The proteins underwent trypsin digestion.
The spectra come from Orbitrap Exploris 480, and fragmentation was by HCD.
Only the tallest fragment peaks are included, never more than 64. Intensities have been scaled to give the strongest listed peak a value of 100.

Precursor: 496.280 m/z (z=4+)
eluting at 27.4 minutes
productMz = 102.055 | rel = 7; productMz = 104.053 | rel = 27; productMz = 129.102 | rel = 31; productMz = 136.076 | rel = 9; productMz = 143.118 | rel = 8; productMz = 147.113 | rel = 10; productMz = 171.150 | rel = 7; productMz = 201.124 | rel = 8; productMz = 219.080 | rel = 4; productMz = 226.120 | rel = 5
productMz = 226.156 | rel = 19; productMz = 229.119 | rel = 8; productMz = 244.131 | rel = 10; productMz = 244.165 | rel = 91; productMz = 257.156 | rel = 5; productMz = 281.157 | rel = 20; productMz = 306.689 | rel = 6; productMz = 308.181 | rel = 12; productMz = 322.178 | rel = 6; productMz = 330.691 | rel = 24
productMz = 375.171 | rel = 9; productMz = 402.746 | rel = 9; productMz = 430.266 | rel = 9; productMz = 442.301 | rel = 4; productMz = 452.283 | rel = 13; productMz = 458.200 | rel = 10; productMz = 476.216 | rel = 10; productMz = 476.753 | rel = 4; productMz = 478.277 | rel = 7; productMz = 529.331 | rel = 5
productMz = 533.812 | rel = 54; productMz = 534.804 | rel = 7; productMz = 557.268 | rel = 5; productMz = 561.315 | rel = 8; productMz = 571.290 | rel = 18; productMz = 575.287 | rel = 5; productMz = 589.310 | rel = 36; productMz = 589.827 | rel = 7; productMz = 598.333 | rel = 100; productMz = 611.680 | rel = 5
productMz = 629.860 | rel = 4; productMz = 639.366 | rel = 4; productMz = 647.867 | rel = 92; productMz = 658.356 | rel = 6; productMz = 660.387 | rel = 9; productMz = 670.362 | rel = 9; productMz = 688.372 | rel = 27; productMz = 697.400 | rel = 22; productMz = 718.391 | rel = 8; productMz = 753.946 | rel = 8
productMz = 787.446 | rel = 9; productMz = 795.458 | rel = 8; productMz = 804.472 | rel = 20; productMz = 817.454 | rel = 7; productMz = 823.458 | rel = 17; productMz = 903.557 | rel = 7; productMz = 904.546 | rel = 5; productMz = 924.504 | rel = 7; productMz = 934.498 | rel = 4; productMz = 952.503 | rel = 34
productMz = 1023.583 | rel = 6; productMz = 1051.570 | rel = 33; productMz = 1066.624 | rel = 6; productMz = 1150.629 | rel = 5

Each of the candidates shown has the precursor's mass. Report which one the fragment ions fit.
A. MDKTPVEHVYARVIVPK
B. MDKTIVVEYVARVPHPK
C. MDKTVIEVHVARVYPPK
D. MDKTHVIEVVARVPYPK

MDKTIVVEYVARVPHPK, choice B. Ion types: b and y; matched: 6 for A, 18 for B, 11 for C and 6 for D.

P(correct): 99%
Fragment ions: 598.333 y10(2+), 647.867 y11(2+), 244.165 y2, 533.812 y9(2+), 589.310 b5, 129.102 y1-H2O, 104.053 immonium M, 688.372 b6, 697.400 y12(2+), 804.472 y7, 226.156 y2-H2O, 571.290 b5-H2O, 452.283 y8(2+), 458.200 b4-H2O, 476.216 b4, 147.113 y1, 244.131 int DK, 375.171 b3, 670.362 b6-H2O, 402.746 y7(2+), 136.076 immonium Y, 787.446 b7, 229.119 int VE, 795.458 y14-H2O(2+), 753.946 y13(2+), 201.124 int VE-CO, 589.827 y10-NH3(2+), 478.277 y4, 102.055 immonium E, 903.557 y8, 1066.624 y9, 442.301 int KTIV, 219.080 a2